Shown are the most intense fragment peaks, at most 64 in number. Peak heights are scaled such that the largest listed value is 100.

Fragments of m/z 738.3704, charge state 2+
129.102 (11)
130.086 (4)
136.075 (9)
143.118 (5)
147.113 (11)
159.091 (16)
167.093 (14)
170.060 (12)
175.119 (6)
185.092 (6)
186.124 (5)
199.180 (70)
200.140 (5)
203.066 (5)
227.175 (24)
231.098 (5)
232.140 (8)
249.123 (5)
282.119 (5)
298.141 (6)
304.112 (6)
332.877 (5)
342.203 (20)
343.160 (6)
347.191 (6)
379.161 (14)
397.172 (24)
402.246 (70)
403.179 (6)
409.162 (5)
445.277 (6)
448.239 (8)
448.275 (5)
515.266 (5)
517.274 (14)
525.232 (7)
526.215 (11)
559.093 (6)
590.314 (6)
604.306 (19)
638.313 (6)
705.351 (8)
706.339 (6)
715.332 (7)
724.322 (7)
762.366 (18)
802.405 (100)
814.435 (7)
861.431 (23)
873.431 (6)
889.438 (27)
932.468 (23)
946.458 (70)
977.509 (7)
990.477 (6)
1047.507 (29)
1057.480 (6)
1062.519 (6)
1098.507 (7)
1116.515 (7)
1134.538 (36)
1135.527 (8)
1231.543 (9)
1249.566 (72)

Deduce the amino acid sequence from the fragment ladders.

In neutral form, the 2+ precursor at m/z 738.3704 has a mass of 1474.726 Da.

Reading from the C-terminal end, the y series starts at water plus a proton (19.018):
y1 175.119: +156.101 = R
y2 232.140: +57.021 = G
y4 402.246: +170.106 = maybe A + V, or G + L/I; order not shown
y5 517.274: +115.028 = possibly D
y6 604.306: +87.032 = S
y7 705.351: +101.045 = T
y8 802.405: +97.054 = P
y9 889.438: +87.033 = S
y10 946.458: +57.020 = G
y11 1047.507: +101.049 = T
y12 1134.538: +87.031 = S
y13 1249.566: +115.028 = D
Subtracting the last y ion from MH+: 226.17 = possibly L/I + L/I

The b series goes from the N-terminus, and its starting value is a proton (1.007):
b2 227.175: +226.168 = possibly L/I + L/I
b3 342.203: +115.028 = D

So far the sequence reads <226.168>DSTGSPTS<115.028><170.106>GR, with masses in place of the unread parts.

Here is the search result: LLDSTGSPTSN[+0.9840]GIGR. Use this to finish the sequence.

226.168 = LL (calculated 226.168)
115.028 = N[+0.9840] (calculated 115.027)
170.106 = GI (calculated 170.106)
The peptide's calculated mass is 1474.726 Da.

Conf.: 99%
Labelled peaks: 175.119 y1 +R | 232.140 y2 +G | 402.246 y4 +GI | 517.274 y5 +N[+0.9840] | 604.306 y6 +S | 705.351 y7 +T | 802.405 y8 +P | 889.438 y9 +S | 946.458 y10 +G | 1047.507 y11 +T | 1134.538 y12 +S | 1249.566 y13 +D | 227.175 b2 +LL | 342.203 b3 +D | 199.180 a2 | 185.092 int(SP) | 203.066 int(DS) | 304.112 int(DST) | 343.160 int(TGSP) | 1135.527 y12 iso1